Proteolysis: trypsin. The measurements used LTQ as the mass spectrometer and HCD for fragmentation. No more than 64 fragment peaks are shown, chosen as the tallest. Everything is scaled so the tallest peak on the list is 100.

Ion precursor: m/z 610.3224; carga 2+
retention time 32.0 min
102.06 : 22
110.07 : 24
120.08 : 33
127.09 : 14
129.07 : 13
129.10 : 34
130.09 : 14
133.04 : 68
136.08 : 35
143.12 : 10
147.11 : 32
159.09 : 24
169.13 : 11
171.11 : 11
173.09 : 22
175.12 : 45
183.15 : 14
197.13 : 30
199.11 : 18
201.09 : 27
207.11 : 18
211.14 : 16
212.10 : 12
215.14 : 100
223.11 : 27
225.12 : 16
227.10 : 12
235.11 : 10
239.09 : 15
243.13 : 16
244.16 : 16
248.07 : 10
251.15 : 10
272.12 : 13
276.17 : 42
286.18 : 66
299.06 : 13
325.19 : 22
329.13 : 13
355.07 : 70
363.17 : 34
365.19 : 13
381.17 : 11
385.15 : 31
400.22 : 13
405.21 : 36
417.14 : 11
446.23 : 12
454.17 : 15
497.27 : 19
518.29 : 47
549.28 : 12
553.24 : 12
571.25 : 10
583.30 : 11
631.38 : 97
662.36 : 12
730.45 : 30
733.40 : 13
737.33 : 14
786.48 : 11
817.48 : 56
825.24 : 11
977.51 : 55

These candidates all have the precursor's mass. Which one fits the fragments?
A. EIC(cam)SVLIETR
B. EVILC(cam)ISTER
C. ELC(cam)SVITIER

The answer is A. Series b and y, matched ions: 9 for A, 2 for B and 7 for C.

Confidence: 0.99
Fragment ions:
175.12,y1
276.17,y2
405.21,y3
518.29,y4
631.38,y5
730.45,y6
817.48,y7
977.51,y8
243.13,b2
225.12,b2-H2O
385.15,b3-H2O
571.25,b5-H2O
102.06,a1
215.14,a2
133.04,C(cam) immonium